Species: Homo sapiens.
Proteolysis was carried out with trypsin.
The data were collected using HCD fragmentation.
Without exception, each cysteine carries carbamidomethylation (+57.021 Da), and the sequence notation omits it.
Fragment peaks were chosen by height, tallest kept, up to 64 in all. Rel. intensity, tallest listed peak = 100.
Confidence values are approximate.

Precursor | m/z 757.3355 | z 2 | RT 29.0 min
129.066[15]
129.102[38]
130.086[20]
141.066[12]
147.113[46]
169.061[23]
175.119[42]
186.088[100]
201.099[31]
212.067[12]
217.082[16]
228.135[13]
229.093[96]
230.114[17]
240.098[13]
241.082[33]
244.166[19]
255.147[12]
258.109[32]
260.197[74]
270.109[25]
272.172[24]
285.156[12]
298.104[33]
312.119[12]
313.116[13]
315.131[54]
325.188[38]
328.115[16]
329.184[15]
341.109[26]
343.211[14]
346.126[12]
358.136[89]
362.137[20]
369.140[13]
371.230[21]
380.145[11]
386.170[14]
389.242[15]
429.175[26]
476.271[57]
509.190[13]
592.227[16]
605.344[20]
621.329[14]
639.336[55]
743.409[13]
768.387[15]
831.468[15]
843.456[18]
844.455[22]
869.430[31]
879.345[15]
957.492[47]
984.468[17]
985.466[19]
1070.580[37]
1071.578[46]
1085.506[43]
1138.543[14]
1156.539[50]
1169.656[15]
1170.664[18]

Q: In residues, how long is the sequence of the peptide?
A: 13 residues in total.

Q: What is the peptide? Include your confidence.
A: [+43.0058]-GQEATDTEYSEIK 99%

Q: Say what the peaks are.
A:
- y1, 147.11
- y2, 260.20
- y3, 389.24
- y4, 476.27
- y5, 639.34
- y6, 768.39
- y7, 869.43
- y9, 1085.51
- y10, 1156.54
- b2, 229.09
- b3, 358.14
- b4, 429.18
- y1-H2O, 129.10
- y1-NH3, 130.09
- y3-H2O, 371.23
- y5-H2O, 621.33
- y10-H2O, 1138.54
- b2-NH3, 212.07
- b3-NH3, 341.11
- a2, 201.10
- internal TD, 217.08
- internal QE-CO, 230.11
- internal QE-H2O, 240.10
- internal QE, 258.11
- internal DTE-H2O, 328.12
- internal DTE, 346.13
- internal EYS-H2O, 362.14
- internal EYS, 380.15
- internal DTEY, 509.19

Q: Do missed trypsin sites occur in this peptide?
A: Missed cleavages: none.